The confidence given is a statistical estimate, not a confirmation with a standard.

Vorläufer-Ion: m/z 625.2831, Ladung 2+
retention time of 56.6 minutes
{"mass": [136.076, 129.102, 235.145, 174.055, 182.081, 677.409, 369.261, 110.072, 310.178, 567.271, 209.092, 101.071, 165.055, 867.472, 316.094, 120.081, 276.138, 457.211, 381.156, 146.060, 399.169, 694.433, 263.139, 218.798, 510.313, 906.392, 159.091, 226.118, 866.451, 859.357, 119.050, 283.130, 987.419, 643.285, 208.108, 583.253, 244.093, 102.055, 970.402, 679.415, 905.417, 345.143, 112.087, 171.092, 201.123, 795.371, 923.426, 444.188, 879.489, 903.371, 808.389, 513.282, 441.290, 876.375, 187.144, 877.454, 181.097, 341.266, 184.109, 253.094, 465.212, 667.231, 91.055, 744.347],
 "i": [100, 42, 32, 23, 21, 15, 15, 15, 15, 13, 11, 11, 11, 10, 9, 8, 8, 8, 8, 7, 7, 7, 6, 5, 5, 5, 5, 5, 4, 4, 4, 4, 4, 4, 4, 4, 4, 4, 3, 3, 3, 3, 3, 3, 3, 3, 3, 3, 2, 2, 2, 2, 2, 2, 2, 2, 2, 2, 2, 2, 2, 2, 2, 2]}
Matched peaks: {"182.08": "y(1)", "310.18": "y(2)", "457.21": "y(3)", "643.29": "y(4)", "744.35": "y(5)", "859.36": "y(6)", "987.42": "y(7)", "263.14": "b(2)", "795.37": "y(6)-64", "923.43": "y(7)-64", "970.40": "y(7)-17", "235.15": "a(2)", "101.07": "imm Q", "136.08": "imm Y", "159.09": "imm W"}
Rank 1: VYQDTWM[+15.9949]KY (confidence 0.99)
Calculated mass: 1248.5485 Da
Share of listed intensity explained: 42%
Cleavages seen: 7 of 8
Protein: Endoplasmic reticulum-Golgi intermediate compartment protein 2 (ERGIC2, Q96RQ1)
Position in protein: 54-62
Protein's organism: Homo sapiens
Order not shown by the fragments: V1-Y2

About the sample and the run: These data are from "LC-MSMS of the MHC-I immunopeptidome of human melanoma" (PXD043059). Organism of origin: Homo sapiens. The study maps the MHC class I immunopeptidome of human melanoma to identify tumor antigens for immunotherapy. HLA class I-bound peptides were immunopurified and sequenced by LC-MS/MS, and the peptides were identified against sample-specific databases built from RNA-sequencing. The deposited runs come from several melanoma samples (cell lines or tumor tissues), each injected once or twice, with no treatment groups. Experimental condition: extract: MHC class I immunoprecipitated peptides. The experiment did not involve protease digestion of the sample. The mass spectrometer used for acquisition was orbitrap.